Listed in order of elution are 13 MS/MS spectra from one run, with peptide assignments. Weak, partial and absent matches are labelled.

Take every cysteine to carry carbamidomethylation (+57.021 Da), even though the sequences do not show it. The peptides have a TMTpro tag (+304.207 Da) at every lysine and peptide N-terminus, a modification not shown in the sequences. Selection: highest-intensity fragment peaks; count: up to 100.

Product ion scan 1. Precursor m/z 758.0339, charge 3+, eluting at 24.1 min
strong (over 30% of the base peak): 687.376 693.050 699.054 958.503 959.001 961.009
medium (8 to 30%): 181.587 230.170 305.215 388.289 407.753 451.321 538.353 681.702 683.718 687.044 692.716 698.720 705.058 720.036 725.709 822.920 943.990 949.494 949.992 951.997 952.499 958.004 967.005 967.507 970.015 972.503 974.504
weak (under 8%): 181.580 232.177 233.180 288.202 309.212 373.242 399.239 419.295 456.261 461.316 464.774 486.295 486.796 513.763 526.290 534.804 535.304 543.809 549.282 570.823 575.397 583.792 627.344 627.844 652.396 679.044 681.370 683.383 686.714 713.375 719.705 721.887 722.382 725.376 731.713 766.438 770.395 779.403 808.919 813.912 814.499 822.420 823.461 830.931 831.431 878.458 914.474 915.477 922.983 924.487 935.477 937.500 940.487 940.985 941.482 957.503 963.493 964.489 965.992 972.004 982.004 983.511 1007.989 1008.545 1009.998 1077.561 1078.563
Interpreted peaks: 305.215 (intact tag) | 309.212 (b2++) | 373.242 (b3++) | 407.753 (b4-H3PO4++) | 451.321 (y1) | 461.316 (b1) | 464.774 (b5-H3PO4++) | 513.763 (b5++) | 538.353 (y2) | 549.282 (b6++) | 583.792 (b7-H3PO4++) | 652.396 (y3) | 725.376 (parent-H3PO4+++) | 766.438 (y4) | 814.499 (b4-H3PO4) | 823.461 (y5) | 937.500 (y6) | 1008.545 (y7) | 1077.561 (y8-H3PO4) | 1078.563 (y8-H3PO4 iso1)
Peptide call: RRQS[Phospho]NAS[Phospho]ANGNNSK, good, 90%
Modifications: phosphorylation on S4 and phosphorylation on S7; Chemical formula: C72[13C]14H150N28[15N]4O35P2; Calculated mass: 2271.0768 Da; Share of listed intensity explained: 13%; Source protein: Protein transport protein Sec61 subunit beta (PF3D7_0821800, C0H4W6)

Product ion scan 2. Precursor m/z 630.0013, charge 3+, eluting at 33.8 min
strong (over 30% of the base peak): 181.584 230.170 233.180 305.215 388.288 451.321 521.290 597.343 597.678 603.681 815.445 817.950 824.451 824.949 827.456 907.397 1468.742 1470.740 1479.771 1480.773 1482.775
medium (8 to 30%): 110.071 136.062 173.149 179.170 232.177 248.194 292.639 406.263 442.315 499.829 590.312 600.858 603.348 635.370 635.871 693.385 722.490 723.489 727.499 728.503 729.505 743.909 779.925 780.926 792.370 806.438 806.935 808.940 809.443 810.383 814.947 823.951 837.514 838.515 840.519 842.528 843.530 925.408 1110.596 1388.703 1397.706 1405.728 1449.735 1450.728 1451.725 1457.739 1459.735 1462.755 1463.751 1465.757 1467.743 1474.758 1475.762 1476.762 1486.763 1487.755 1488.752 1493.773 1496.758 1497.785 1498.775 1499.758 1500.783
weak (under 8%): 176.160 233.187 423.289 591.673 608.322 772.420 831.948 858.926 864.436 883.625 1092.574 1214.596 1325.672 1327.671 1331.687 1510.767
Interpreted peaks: 305.215 (intact tag) | 406.263 (b1) | 442.315 (y2++) | 451.321 (y1) | 499.829 (y3++) | 521.290 (b2) | 590.312 (b3-H3PO4) | 597.343 (parent-H3PO4+++) | 597.678 (parent-H3PO4+++ iso1) | 600.858 (y5++) | 635.370 (y6-H3PO4++) | 635.871 (y6-H3PO4++ iso1) | 792.370 (b5-H3PO4) | 883.625 (y2) | 907.397 (b6-H3PO4)
Peptide call: TDS[Phospho]SDDKK, tentative, 45%; or TDSS[Phospho]DDKK, tentative, 40%
Too few site-determining ions to place the modification firmly.
Source protein: MATH and LRR domain-containing protein PFE0570w (PFE0570w, Q8I3Z1)

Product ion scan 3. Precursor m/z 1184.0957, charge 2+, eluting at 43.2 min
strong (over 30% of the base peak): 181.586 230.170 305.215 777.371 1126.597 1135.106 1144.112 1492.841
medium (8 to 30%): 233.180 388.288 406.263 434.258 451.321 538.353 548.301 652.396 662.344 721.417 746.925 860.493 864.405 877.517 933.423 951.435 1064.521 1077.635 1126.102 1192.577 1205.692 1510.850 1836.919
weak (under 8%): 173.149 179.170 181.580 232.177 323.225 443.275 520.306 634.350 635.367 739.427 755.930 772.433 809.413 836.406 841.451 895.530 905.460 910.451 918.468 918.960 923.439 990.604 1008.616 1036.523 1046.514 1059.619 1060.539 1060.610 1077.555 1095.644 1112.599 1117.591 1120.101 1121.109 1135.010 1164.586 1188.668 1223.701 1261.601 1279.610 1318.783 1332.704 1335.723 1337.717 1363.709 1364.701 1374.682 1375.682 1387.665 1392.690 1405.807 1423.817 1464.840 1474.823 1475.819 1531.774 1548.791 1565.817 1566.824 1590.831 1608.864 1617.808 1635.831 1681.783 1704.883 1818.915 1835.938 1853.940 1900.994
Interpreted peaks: 305.215 (intact tag) | 406.263 (a1) | 434.258 (b1) | 451.321 (y1) | 520.306 (a2) | 538.353 (y2) | 548.301 (b2) | 634.350 (a3) | 635.367 (y3-NH3) | 652.396 (y3) | 662.344 (b3) | 721.417 (y4-H3PO4) | 746.925 (y11-H3PO4++) | 777.371 (b4) | 809.413 (b12-H3PO4++) | 836.406 (a5) | 864.405 (b5) | 877.517 (y5-H3PO4) | 910.451 (y13++) | 923.439 (a6) | 933.423 (b6-H2O) | 951.435 (b6) | 990.604 (y6-H3PO4) | 1036.523 (a7) | 1046.514 (b7-H2O) | 1064.521 (b7) | 1077.635 (y7-H3PO4) | 1135.106 (parent-H3PO4++) | 1164.586 (a8) | 1192.577 (b8) | 1205.692 (y8-H3PO4) | 1261.601 (b9-H2O) | 1279.610 (b9) | 1318.783 (y9-H3PO4) | 1364.701 (a10) | 1374.682 (b10-H2O) | 1375.682 (b10-H2O iso1) | 1392.690 (b10) | 1405.807 (y10-H3PO4) | 1492.841 (y11-H3PO4) | 1531.774 (b11-NH3) | 1548.791 (b11) | 1590.831 (y11) | 1617.808 (b12-H3PO4)
Peptide call: ENNDSSIQSIRS[Phospho]NSK, firm, 98%
Modifications: phosphorylation on S12; Chemical formula: C81[13C]14H162N25[15N]4O38P; Calculated mass: 2366.1724 Da; Share of listed intensity explained: 57%; Source protein: Coronin (PF3D7_1251200, Q8I4S2)

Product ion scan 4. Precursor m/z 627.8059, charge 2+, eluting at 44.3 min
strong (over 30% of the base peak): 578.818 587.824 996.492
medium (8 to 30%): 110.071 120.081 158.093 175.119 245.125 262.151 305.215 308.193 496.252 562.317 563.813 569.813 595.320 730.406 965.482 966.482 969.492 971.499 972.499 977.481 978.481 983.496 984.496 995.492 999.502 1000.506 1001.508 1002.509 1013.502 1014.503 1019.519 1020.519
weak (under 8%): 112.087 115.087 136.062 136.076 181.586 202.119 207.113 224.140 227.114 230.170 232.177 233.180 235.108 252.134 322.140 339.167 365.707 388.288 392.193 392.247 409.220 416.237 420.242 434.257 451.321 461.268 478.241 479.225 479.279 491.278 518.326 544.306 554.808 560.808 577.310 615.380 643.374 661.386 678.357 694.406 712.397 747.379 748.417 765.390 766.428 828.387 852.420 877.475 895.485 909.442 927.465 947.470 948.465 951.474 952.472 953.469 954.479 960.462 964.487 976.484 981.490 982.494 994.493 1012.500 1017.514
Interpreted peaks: 112.087 (immonium R-NH3) | 120.081 (immonium F) | 158.093 (y1-NH3) | 175.119 (y1) | 245.125 (y2-NH3) | 262.151 (y2) | 305.215 (intact tag) | 322.140 (int SFS) | 392.193 (y3-NH3) | 392.247 (b1) | 409.220 (y3) | 461.268 (b2-H2O) | 478.241 (y4-H2O) | 479.225 (y4-NH3) | 479.279 (b2) | 496.252 (y4) | 562.317 (b3-H3PO4) | 577.310 (y5-H2O) | 578.818 (parent-H3PO4++) | 595.320 (y5) | 661.386 (b4-H3PO4) | 678.357 (y6-H3PO4) | 748.417 (b5-H3PO4) | 765.390 (y7-H3PO4) | 828.387 (b5-H2O) | 895.485 (b6-H3PO4)
Peptide call: SST[Phospho]VSFSR, firm, 98%
Modifications: phosphorylation on T3; Chemical formula: C44[13C]7H85N12[15N]2O20P; Calculated mass: 1253.5978 Da; Share of listed intensity explained: 33%; Source protein: Uncharacterized protein (PF3D7_0714200, Q8IBV5)

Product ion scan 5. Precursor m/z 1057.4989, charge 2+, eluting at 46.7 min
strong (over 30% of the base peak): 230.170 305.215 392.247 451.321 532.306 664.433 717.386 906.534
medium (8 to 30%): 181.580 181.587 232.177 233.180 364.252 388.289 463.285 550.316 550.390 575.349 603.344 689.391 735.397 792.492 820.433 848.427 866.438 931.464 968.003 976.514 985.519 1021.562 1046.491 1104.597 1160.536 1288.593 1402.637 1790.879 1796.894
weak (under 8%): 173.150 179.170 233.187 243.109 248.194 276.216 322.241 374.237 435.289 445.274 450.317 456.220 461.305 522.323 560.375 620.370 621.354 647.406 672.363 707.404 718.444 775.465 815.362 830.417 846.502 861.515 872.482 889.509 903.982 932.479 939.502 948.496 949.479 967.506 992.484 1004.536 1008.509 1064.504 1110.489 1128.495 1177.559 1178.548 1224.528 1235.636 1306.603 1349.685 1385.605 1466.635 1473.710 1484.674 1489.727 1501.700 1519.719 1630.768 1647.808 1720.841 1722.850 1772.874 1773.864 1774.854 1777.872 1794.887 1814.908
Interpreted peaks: 243.109 (int NQ) | 305.215 (intact tag) | 364.252 (a1) | 392.247 (b1) | 435.289 (a2) | 445.274 (b2-H2O) | 451.321 (y1) | 456.220 (int NQNV) | 463.285 (b2) | 532.306 (b3-H3PO4) | 550.390 (y2) | 603.344 (b4-H3PO4) | 647.406 (y3-NH3) | 664.433 (y3) | 717.386 (b5-H3PO4) | 775.465 (y4-NH3) | 792.492 (y4) | 815.362 (b5) | 848.427 (b6-H3PO4) | 889.509 (y5-NH3) | 906.534 (y5) | 1004.536 (y6-NH3) | 1008.509 (parent-H3PO4++) | 1021.562 (y6) | 1104.597 (y7-CH4SO) | 1110.489 (b8-H3PO4) | 1224.528 (b9-H3PO4) | 1235.636 (y8-CH4SO) | 1349.685 (y9-CH4SO) | 1466.635 (b11-H3PO4)
Peptide call: SAS[Phospho]ANMM[Oxidation]DNQNVK, good, 95%
Modifications: phosphorylation on S3 and oxidation on M7; Chemical formula: C70[13C]14H143N20[15N]4O32PS2; Calculated mass: 2112.9830 Da; Share of listed intensity explained: 53%; Source protein: J domain-containing protein (PF3D7_1142100, Q8IHU4)

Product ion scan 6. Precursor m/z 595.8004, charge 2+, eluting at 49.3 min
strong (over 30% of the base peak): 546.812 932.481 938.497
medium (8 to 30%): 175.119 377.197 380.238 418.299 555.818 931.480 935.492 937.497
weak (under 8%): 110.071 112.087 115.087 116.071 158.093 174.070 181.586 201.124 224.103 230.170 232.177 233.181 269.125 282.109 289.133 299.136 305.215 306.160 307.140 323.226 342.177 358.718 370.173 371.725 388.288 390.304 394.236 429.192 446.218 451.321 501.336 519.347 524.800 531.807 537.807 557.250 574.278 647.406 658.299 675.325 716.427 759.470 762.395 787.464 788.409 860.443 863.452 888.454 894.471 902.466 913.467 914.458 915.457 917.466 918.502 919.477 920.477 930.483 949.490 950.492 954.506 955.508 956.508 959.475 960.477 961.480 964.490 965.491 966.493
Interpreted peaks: 112.087 (immonium R-NH3) | 158.093 (y1-NH3) | 175.119 (y1) | 289.133 (y2-NH3) | 305.215 (intact tag) | 306.160 (y2) | 377.197 (y3) | 390.304 (a1) | 418.299 (b1) | 446.218 (y4-H3PO4) | 501.336 (b2-H2O) | 519.347 (b2) | 546.812 (parent-H3PO4++) | 574.278 (y5-H3PO4) | 647.406 (b3) | 675.325 (y6-H3PO4) | 716.427 (b4-H3PO4) | 787.464 (b5-H3PO4) | 918.502 (b6-H3PO4)
Peptide call: LTQS[Phospho]AMR, firm, 99%
Modifications: phosphorylation on S4; Chemical formula: C40[13C]7H85N12[15N]2O17PS; Calculated mass: 1189.5851 Da; Share of listed intensity explained: 38%; Source protein: Glideosome associated protein with multiple membrane spans 1 (PF3D7_1323700, Q8IE80)

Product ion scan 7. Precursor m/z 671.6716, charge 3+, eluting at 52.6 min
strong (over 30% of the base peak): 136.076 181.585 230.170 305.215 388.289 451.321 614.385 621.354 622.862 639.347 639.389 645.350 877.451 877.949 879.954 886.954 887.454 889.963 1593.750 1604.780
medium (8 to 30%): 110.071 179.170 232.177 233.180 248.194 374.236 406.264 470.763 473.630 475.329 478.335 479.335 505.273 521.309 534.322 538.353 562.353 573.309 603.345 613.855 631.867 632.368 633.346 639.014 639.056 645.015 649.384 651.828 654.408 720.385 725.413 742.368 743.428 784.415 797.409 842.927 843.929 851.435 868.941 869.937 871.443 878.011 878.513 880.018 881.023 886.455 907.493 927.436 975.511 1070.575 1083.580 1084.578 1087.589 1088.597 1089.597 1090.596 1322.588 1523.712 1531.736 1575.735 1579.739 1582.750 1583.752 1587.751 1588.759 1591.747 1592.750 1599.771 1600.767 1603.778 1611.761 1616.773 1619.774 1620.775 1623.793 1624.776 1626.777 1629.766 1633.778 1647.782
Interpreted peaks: 136.076 (immonium Y) | 305.215 (intact tag) | 406.264 (b1) | 451.321 (y1) | 470.763 (b5++) | 505.273 (b6-H3PO4++) | 534.322 (b2) | 603.345 (b3-H2O) | 614.385 (y2) | 621.354 (b3) | 639.014 (parent-H3PO4+++) | 725.413 (y3-H2O) | 743.428 (y3) | 784.415 (b4) | 975.511 (y5-H3PO4)
Peptide call: TQSYRS[Phospho]YEYK, firm, 98%
Modifications: phosphorylation on S6; Chemical formula: C75[13C]14H136N17[15N]4O29P; Calculated mass: 2011.9902 Da; Share of listed intensity explained: 20%; Source protein: Uncharacterized protein (PF3D7_0923400, Q8I2S2)

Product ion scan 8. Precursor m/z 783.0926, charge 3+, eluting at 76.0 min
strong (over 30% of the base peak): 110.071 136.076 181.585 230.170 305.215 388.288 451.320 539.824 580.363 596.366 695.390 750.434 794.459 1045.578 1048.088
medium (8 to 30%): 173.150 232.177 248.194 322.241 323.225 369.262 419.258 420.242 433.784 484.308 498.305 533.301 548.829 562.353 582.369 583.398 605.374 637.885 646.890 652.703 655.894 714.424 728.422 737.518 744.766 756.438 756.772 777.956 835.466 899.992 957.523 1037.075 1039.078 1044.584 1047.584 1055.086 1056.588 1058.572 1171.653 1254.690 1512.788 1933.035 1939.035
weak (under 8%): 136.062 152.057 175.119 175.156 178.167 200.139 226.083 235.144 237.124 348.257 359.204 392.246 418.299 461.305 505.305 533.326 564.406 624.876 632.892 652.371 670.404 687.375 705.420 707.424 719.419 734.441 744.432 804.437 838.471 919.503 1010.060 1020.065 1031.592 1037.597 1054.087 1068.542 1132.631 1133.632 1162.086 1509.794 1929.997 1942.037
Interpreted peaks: 136.076 (immonium Y) | 305.215 (intact tag) | 369.262 (b1++) | 433.784 (b2++) | 451.320 (y1) | 498.305 (b3++) | 539.824 (b4-H3PO4++) | 562.353 (y2-H2O) | 580.363 (y2) | 596.366 (b5-H3PO4++) | 646.890 (b6-H3PO4++) | 695.390 (y3) | 728.422 (b7-H3PO4++) | 737.518 (b1) | 750.434 (parent-H3PO4+++) | 777.956 (b8-H3PO4++) | 794.459 (y4) | 835.466 (b9-H3PO4++) | 899.992 (b10-H3PO4++) | 957.523 (y5) | 1058.572 (y6) | 1171.653 (y7) | 1254.690 (y8-H3PO4) | 1512.788 (y10-H3PO4)
Peptide call: KEET[Phospho]LTYVDEK, firm, 99%
Modifications: phosphorylation on T4; Chemical formula: C83[13C]21H171N16[15N]6O35P; Calculated mass: 2346.2541 Da; Share of listed intensity explained: 44%; Source protein: Protein PFC0760c (PFC0760c, O77384)

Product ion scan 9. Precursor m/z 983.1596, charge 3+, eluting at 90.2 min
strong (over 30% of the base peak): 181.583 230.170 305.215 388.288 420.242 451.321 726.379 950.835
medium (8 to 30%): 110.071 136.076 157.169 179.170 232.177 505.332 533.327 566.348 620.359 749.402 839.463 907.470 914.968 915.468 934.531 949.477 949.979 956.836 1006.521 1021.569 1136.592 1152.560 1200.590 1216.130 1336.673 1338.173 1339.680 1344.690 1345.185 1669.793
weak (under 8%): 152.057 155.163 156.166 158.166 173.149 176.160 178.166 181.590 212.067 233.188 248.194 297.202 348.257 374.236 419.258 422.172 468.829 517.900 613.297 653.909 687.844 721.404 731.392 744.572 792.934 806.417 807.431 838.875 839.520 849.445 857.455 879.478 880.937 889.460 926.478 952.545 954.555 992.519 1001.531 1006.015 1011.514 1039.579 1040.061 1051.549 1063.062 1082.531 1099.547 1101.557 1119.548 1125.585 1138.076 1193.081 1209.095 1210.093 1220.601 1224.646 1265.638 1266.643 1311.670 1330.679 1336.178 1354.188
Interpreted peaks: 305.215 (intact tag) | 420.242 (b1) | 451.321 (y1) | 505.332 (a2) | 533.327 (b2) | 566.348 (y2) | 620.359 (b3) | 721.404 (a4) | 726.379 (y3) | 731.392 (b4-H2O) | 749.402 (b4) | 792.934 (b9++) | 806.417 (b5) | 839.463 (y4) | 857.455 (b10++) | 879.478 (a6) | 889.460 (b6-H2O) | 907.470 (b6) | 914.968 (b11++) | 915.468 (b11++ iso1) | 934.531 (y5-H2O) | 949.477 (b12-H3PO4++) | 952.545 (y5) | 1006.015 (b13-H3PO4++) | 1006.521 (b13-H3PO4++ iso1) | 1021.569 (y6-H3PO4) | 1119.548 (y6) | 1136.592 (y7-H3PO4) | 1152.560 (b8) | 1265.638 (y8-H3PO4) | 1266.643 (y8-H3PO4 iso1)
Peptide call: DISEGTMNKEDS[Phospho]LICDK, firm, 99%
Modifications: phosphorylation on S12; Chemical formula: C102[13C]21H207N24[15N]6O45PS2; Calculated mass: 2946.4537 Da; Share of listed intensity explained: 47%; Source protein: Ubiquitin-like protein, putative (PF3D7_1132000, Q8II45)

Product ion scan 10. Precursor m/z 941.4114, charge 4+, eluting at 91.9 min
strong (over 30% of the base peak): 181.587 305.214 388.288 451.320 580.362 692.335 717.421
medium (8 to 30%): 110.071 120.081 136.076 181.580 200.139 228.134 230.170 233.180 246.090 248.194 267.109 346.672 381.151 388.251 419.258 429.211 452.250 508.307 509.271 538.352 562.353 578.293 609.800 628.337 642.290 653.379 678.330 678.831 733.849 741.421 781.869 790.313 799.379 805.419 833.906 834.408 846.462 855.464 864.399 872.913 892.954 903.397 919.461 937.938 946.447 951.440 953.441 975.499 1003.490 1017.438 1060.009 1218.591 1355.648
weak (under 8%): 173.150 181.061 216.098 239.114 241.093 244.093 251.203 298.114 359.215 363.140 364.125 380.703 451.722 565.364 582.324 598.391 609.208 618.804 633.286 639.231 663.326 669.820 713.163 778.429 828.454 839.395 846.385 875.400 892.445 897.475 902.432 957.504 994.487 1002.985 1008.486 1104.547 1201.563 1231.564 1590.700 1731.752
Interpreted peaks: 110.071 (immonium H) | 120.081 (immonium F) | 200.139 (int NL-CO) | 216.098 (int NT) | 228.134 (int NL) | 239.114 (int EH-CO) | 244.093 (int NE) | 246.090 (int NM) | 267.109 (int EH) | 305.214 (intact tag) | 359.215 (y3++) | 363.140 (int HNE-H2O) | 381.151 (int HNE) | 451.320 (y1) | 452.250 (b1) | 509.271 (b2) | 562.353 (y2-H2O) | 578.293 (b3-H3PO4) | 580.362 (y2) | 609.800 (y7++) | 669.820 (y8-NH3++) | 678.330 (y8++) | 678.831 (y8++ iso1) | 692.335 (b4-H3PO4) | 717.421 (y3) | 733.849 (y9-NH3++) | 790.313 (b4) | 799.379 (y10++) | 805.419 (b5-H3PO4) | 828.454 (y4-H2O) | 839.395 (b5-CH4SO) | 846.462 (y4) | 864.399 (y11-NH3++) | 872.913 (y11++) | 875.400 (a5) | 903.397 (b5) | 919.461 (b6-H3PO4) | 937.938 (y12-NH3++) | 946.447 (y12++) | 953.441 (b6-CH4SO) | 975.499 (y5) | 1002.985 (y13++) | 1003.490 (y13++ iso1) | 1017.438 (b6) | 1060.009 (y14++) | 1104.547 (y6) | 1201.563 (y7-NH3) | 1218.591 (y7) | 1355.648 (y8)
Peptide call: M[Oxidation]GS[Phospho]NLNTS[Phospho]NNMNIFFNQHNEEEHEK, good, 85%; or M[Oxidation]GS[Phospho]NLNT[Phospho]SNNMNIFFNQHNEEEHEK, speculative, 15%
Too few site-determining ions to place the modification firmly.
Modifications: oxidation on M1, phosphorylation on S3 and phosphorylation on S8; Chemical formula: C139[13C]14H236N40[15N]4O58P2S2; Calculated mass: 3761.6138 Da; Share of listed intensity explained: 56%; Source protein: J domain-containing protein (PF3D7_1142100, Q8IHU4)

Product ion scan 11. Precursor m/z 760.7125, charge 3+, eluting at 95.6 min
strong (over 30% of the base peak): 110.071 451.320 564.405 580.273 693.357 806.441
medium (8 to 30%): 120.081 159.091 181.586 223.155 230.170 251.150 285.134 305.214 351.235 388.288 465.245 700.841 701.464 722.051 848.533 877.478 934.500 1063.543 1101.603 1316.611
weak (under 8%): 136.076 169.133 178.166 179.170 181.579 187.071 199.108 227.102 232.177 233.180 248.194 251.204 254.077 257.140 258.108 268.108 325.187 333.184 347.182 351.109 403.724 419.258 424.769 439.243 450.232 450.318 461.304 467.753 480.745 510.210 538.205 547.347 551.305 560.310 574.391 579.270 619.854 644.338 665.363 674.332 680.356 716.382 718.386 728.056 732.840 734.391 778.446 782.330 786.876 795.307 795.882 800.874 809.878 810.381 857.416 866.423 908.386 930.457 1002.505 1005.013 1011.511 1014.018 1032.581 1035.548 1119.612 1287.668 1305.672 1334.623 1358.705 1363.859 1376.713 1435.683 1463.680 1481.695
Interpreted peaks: 110.071 (immonium H) | 120.081 (immonium F) | 187.071 (int GE) | 223.155 (int HL-CO) | 251.150 (int HL) | 257.140 (int FH-CO) | 258.108 (int AGE) | 285.134 (int FH) | 305.214 (intact tag) | 351.235 (y3++) | 424.769 (y4++) | 451.320 (y1) | 465.245 (b1) | 560.310 (y7-H3PO4++) | 564.405 (y2) | 580.273 (b2) | 665.363 (a3) | 693.357 (b3) | 701.464 (y3) | 728.056 (parent-H3PO4+++) | 778.446 (a4) | 806.441 (b4) | 809.878 (b12-H3PO4++) | 810.381 (b12-H3PO4++ iso1) | 848.533 (y4) | 866.423 (b13-H3PO4++) | 877.478 (b5) | 934.500 (b6) | 1032.581 (y6-H3PO4) | 1035.548 (a7) | 1063.543 (b7) | 1119.612 (y7-H3PO4) | 1305.672 (y9-H3PO4) | 1334.623 (b10-H3PO4) | 1376.713 (y10-H3PO4) | 1481.695 (b11-H3PO4)
Peptide call: CDIIAGESS[Phospho]DFHLK, fair, 75%; or CDIIAGES[Phospho]SDFHLK, speculative, 25%
Too few site-determining ions to place the modification firmly.
Source protein: Condensin complex subunit 1, putative (PF3D7_1403100, C6S3H2)

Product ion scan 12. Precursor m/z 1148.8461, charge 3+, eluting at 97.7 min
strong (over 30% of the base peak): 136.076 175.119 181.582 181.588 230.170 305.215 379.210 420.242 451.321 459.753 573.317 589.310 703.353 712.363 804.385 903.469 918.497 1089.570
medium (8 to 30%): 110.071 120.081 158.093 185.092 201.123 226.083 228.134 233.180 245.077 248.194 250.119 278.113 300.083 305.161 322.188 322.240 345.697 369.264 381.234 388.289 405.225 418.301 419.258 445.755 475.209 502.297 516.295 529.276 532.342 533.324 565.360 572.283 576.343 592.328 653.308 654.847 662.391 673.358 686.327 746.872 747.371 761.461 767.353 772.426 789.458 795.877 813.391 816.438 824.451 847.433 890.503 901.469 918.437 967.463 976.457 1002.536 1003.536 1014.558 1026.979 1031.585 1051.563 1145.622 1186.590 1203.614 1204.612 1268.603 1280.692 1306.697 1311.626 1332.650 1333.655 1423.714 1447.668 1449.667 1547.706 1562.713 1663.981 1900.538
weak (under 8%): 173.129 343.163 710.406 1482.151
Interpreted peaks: 120.081 (immonium F) | 136.076 (immonium Y) | 158.093 (y1-NH3) | 175.119 (y1) | 305.161 (y2-NH3) | 305.215 (intact tag) | 322.188 (y2) | 343.163 (int NVE) | 345.697 (b3++) | 405.225 (y3-CH4SO) | 420.242 (b1) | 459.753 (b5++) | 516.295 (b6++) | 573.317 (b7++) | 576.343 (b2) | 589.310 (y5-CH4SO) | 653.308 (y5) | 654.847 (b8++) | 662.391 (a3) | 673.358 (b3-NH3) | 703.353 (b9-H2O++) | 712.363 (b9++) | 746.872 (b10-H3PO4++) | 747.371 (b10-H3PO4++ iso1) | 761.461 (a4) | 767.353 (y6) | 772.426 (b4-NH3) | 789.458 (b4) | 804.385 (b11-H3PO4++) | 816.438 (y7-CH4SO) | 890.503 (a5) | 901.469 (b5-NH3) | 903.469 (y8-CH4SO) | 918.437 (b13-H3PO4++) | 918.497 (b5) | 967.463 (y8) | 1002.536 (y9-CH4SO) | 1003.536 (y9-CH4SO iso1) | 1014.558 (b6-NH3) | 1031.585 (b6) | 1089.570 (y10-CH4SO) | 1145.622 (b7) | 1203.614 (y11-CH4SO) | 1204.612 (y11-CH4SO iso1) | 1332.650 (y12-CH4SO) | 1333.655 (y12-CH4SO iso1) | 1423.714 (b9) | 1562.713 (y14-CH4SO)
Peptide call: DRNVEINYDS[Phospho]DIDDENSVSINPSM[Oxidation]FR, good, 95%
Modifications: phosphorylation on S10 and oxidation on M24; Chemical formula: C134[13C]7H220N37[15N]2O57PS; Calculated mass: 3443.5149 Da; Share of listed intensity explained: 56%; Source protein: Ubiquitin carboxyl-terminal hydrolase (PF3D7_0413900, Q8I1U8)

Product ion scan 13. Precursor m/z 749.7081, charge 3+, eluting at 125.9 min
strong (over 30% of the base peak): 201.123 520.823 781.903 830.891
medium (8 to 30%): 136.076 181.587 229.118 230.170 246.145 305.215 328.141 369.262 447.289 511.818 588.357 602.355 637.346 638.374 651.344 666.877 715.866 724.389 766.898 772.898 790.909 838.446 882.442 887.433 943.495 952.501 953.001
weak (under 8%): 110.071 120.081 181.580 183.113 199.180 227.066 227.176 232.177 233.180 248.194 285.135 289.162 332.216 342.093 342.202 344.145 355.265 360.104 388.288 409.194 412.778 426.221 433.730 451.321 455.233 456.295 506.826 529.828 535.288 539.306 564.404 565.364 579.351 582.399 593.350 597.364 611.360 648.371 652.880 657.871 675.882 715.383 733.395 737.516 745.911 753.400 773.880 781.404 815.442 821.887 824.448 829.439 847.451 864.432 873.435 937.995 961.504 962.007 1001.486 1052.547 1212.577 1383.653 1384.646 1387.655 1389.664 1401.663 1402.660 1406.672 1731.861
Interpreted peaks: 120.081 (immonium F) | 136.076 (immonium Y) | 199.180 (int LL-CO) | 227.176 (int LL) | 229.118 (y2-NH3) | 246.145 (y2) | 305.215 (intact tag) | 342.093 (int EDD-H2O) | 342.202 (int DLL) | 344.145 (y3-NH3) | 360.104 (int EDD) | 369.262 (b1++) | 412.778 (b2++) | 447.289 (b3-H3PO4++) | 520.823 (b4-H3PO4++) | 602.355 (b5-H3PO4++) | 651.344 (b5++) | 666.877 (b6-H3PO4++) | 715.866 (b6++) | 724.389 (b7-H3PO4++) | 737.516 (b1) | 781.903 (b8-H3PO4++) | 821.887 (b8-H2O++) | 830.891 (b8++) | 838.446 (b9-H3PO4++) | 887.433 (b9++) | 952.501 (b11-H3PO4++) | 953.001 (b11-H3PO4++ iso1) | 1001.486 (b11++)
Peptide call: KSS[Phospho]FYEDDLLDIN, good, 95%
Modifications: phosphorylation on S3; Chemical formula: C85[13C]14H154N17[15N]4O35P; Calculated mass: 2246.1005 Da; Share of listed intensity explained: 52%; Source protein: Bifunctional glucose-6-phosphate 1-dehydrogenase/6-phosphogluconolactonase (GluPho, Q8IKU0)

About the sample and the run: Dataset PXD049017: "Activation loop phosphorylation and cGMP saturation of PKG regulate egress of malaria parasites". Organism: Plasmodium falciparum 3D7. The sample was digested using trypsin. Acquired on Orbitrap Eclipse with HCD.